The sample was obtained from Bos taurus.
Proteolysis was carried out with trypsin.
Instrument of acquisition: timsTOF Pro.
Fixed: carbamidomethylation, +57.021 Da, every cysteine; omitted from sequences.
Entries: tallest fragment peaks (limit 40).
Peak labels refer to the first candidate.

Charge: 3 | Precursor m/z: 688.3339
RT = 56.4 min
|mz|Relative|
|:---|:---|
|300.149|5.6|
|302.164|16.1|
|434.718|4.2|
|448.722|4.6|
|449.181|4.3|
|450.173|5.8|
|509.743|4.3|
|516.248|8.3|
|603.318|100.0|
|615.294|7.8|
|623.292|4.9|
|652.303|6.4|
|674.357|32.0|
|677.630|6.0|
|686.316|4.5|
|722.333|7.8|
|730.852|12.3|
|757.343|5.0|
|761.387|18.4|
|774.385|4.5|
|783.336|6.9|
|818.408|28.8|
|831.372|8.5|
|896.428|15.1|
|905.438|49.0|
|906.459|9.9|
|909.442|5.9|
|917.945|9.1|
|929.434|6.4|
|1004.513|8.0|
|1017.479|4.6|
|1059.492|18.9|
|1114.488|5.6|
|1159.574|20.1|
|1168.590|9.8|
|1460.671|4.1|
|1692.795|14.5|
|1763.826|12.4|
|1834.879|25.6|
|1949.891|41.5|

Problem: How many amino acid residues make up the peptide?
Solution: It has 20 residues.

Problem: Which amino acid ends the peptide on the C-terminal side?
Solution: It is arginine (R).

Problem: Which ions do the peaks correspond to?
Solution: {"y5": 603.318, "y9": 905.438, "y19": 1949.891, "y6": 674.357, "y8": 818.408, "y18": 1834.879, "b10": 1059.492, "y7": 761.387, "y5^2+": 302.164, "b9": 896.428, "y16": 1692.795, "y17": 1763.826, "b15^2+": 730.852, "y18^2+": 917.945, "y10": 1004.513, "b8": 783.336, "y18-17^2+": 909.442, "b3": 300.149, "b12^2+": 623.292, "b9^2+": 448.722, "b14-18^2+": 686.316, "b15": 1460.671}

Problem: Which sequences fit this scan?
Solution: LDAAM(ox)AGHIYVSGSAPSFPR
ID confidence: 0.99

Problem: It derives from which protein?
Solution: Vitronectin (VTN, Q3ZBS7), residues 342 to 361.

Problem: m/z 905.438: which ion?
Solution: Ion: y9. m/z: 905.438. Corresponds to the last 9 residues (SGSAPSFPR), charge 1+.

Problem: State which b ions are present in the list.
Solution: b3, b8, b9, b10, b12 and b15.

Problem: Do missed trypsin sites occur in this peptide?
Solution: Zero.